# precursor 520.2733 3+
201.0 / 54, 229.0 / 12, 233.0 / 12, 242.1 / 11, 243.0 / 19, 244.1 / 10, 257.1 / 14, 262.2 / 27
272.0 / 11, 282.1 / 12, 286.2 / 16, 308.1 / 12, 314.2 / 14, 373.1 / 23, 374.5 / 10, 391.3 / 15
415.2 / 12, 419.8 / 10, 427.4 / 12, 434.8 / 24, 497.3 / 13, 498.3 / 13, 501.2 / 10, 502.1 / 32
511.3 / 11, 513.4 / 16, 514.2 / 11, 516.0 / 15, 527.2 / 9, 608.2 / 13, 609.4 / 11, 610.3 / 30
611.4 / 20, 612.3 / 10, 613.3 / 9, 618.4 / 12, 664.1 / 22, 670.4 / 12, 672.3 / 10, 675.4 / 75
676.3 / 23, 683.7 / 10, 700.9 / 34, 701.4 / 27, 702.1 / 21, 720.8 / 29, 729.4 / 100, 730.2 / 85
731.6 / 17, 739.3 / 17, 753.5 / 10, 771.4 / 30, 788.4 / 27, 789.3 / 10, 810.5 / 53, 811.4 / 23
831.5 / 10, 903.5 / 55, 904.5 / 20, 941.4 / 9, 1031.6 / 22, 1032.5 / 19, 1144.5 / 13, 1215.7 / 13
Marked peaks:
- y2+, 262.2
- y3+, 391.3
- y5+, 618.4
- y6+, 675.4
- y7+, 788.4
- y8+, 903.5
- y9+, 1031.6
- y11+, 1215.7
- y11++, 608.2
- y12++, 672.3
- y13++, 700.9
- y14++, 729.4
- b5+, 415.2
- b8+, 771.4
- b6-NH3+, 511.3
- b8-H2O+, 753.5
- y6+ isotope, 676.3
- y7+ isotope, 789.3
- y8+ isotope, 904.5
- y9+ isotope, 1032.5
Call: TGGQALKDLGVQEDK 0.99
Mods: none
Calculated mass: 1557.7999 Da
Cleavages seen: 12 of 14
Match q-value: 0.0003

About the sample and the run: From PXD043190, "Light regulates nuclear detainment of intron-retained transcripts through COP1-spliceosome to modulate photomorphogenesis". Organism of origin: Arabidopsis thaliana. Digest: trypsin. Mass spectrometer Orbitrap Fusion, fragmentation HCD. Fragment masses are of low resolution, good to about 0.5 m/z.